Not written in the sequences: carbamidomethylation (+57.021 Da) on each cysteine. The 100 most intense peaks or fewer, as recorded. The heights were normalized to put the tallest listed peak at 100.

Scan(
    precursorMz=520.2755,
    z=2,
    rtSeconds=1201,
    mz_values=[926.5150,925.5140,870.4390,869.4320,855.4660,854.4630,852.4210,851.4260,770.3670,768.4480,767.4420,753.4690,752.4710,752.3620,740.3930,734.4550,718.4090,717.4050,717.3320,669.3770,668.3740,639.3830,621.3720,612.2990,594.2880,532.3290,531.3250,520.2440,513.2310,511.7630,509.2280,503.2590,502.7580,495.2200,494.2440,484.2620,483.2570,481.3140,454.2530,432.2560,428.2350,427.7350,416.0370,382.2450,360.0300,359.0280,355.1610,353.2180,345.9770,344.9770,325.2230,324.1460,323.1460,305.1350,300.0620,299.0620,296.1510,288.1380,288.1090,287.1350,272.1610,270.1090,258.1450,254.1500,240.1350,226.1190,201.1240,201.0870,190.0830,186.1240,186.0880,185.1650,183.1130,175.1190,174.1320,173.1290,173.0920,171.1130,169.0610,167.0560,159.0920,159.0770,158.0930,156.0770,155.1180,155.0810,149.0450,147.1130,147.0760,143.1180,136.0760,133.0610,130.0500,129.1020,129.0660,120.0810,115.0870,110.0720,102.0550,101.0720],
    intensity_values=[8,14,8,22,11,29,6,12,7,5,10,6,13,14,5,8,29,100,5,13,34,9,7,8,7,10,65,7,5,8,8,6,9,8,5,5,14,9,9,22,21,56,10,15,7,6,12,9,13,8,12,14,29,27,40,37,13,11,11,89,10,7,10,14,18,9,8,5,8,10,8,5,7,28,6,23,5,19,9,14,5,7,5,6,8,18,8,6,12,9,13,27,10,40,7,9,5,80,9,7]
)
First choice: GQHWVSAVR
Est. probability: 99%
PTMs: none; Elemental formula: C46H70N16O12; Calculated mass: 1038.5359 Da; Precursor error: +0.5 ppm; Matched intensity: 39%; Source protein: ESX-5 secretion-associated protein EspG5 (espG5, O53943); Position in protein: 124-132; Organism: Mycobacterium tuberculosis; Observed mass: 1038.536 Da
Identified fragments: 175.1190 -> y1, 432.2560 -> y4, 531.3250 -> y5, 717.4050 -> y6, 854.4630 -> y7, 427.7350 -> y7++, 186.0880 -> b2, 323.1460 -> b3, 509.2280 -> b4, 169.0610 -> b2-NH3, 305.1350 -> b3-H2O, 158.0930 -> a2, 511.7630 -> precursor-NH3++, 240.1350 -> internal VSA-H2O, 258.1450 -> internal VSA, 101.0720 -> immonium Q, 110.0720 -> immonium H, 159.0920 -> immonium W, 324.1460 -> b3 M+1, 428.2350 -> y7++ M+1, 532.3290 -> y5 M+1, 718.4090 -> y6 M+1, 855.4660 -> y7 M+1

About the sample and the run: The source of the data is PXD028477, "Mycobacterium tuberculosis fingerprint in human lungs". The study's record names Homo sapiens and Mycobacterium tuberculosis H37Rv. Proteins were cut into peptides with trypsin. The experiment used Q Exactive HF-X as its mass spectrometer.